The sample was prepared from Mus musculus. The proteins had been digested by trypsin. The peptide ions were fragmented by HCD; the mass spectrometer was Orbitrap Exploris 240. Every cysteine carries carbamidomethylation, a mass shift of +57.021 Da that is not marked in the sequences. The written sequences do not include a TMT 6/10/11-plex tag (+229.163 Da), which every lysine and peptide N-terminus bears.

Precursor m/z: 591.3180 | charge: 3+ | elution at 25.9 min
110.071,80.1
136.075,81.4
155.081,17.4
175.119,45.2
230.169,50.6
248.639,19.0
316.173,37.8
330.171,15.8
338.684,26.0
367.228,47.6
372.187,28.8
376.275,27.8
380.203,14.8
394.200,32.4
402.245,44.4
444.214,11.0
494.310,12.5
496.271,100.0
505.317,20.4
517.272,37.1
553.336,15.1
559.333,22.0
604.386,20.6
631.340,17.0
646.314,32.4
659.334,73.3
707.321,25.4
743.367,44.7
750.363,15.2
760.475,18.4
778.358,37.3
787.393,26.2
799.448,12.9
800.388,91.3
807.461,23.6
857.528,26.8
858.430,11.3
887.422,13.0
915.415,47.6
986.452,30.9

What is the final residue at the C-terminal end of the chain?
Lysine, written K.

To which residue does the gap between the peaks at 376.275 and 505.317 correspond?
The gap equals 129.042 and corresponds to glutamate (E), which has a residue mass of 129.043.

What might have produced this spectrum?
STECAHPGVVEK (almost certain, 99%)

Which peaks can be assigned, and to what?
imm H = 110.071 | whole tag = 230.169 | y1 = 376.275 | y2 = 505.317 | y3 = 604.386 | b4 = 707.321 | a5 = 750.363 | y5 = 760.475 | b5 = 778.358 | y6 = 857.528 | a6 = 887.422 | b6 = 915.415

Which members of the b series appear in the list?
b4, b5 and b6.